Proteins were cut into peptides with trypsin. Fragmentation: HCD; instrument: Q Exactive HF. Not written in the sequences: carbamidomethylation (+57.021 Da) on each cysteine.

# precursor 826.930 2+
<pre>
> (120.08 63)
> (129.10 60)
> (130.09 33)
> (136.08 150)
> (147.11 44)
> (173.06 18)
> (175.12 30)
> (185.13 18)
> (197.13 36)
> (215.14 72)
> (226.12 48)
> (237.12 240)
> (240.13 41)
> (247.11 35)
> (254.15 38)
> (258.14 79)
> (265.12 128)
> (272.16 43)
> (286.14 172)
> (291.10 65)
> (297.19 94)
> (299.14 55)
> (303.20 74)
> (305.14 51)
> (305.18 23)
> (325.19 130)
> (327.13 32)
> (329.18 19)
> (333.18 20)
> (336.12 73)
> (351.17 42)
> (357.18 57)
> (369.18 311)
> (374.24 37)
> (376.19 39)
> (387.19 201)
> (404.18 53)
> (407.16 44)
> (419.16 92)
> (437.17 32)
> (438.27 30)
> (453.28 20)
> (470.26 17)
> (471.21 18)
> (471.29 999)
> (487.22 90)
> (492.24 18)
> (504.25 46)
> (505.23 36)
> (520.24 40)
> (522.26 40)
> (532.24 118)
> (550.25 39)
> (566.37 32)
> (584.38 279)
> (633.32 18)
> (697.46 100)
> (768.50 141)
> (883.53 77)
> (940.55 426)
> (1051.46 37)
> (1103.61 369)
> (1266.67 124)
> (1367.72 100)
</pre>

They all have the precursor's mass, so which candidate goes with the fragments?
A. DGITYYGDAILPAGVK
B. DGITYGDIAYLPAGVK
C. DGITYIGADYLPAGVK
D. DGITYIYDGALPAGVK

A, peptide DGITYYGDAILPAGVK. Matched b and y ion counts: 16 for A, 12 for B, 12 for C and 12 for D.

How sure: 0.99
Identified fragments: y1 (147.11), y3 (303.20), y4 (374.24), y5 (471.29), y6 (584.38), y7 (697.46), y8 (768.50), y9 (883.53), y10 (940.55), y11 (1103.61), y12 (1266.67), y13 (1367.72), b2 (173.06), b3 (286.14), b4 (387.19), b5 (550.25), y1-H2O (129.10), y1-NH3 (130.09), b4-H2O (369.18), b5-H2O (532.24), b10-H2O (1051.46), a3 (258.14), a5 (522.26), int AI (185.13), int IT-H2O (197.13), int IT (215.14), int PAG (226.12), int TY-CO (237.12), int TY-H2O (247.11), int GIT-H2O (254.15), int TY (265.12), int GIT (272.16), int YY-CO (299.14), int PAGV (325.19), int YY (327.13), int YGD (336.12), int GDAI (357.18), int YGDA (407.16), imm(Y) (136.08)